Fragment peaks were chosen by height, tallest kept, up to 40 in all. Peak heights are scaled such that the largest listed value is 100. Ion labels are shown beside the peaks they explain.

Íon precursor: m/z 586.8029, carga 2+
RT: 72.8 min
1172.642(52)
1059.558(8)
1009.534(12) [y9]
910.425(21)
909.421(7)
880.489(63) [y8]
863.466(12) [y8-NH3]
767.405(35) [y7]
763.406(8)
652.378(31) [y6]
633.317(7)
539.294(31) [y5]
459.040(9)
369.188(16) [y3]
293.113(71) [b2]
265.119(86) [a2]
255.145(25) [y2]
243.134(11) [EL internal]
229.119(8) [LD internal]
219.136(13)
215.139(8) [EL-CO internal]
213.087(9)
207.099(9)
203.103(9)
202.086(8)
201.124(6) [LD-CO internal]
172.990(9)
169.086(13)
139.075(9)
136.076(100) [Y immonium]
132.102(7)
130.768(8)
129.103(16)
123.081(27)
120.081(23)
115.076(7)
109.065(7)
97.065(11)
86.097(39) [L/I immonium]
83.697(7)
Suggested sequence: YELDLGLNHV - near certain
Modified residues: none; Precursor mass error: +3.3 ppm; Explained intensity: 65%; From protein: Splicing factor 3B subunit 3 (SF3B3, Q15393); Position in protein: 211-220; Observed mass: 1171.591 Da; Order not fixed by the main ion series: G6-L7, H9-V10

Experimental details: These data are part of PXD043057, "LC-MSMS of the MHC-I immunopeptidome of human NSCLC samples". Sample species: Homo sapiens. Sample conditions: material: lung tumor tissue; clinical group: non-small cell lung carcinoma; extract: MHC class I immunoprecipitation (W6/32), eluted peptides. No protease digestion was performed before the peptides were measured. Measured on orbitrap.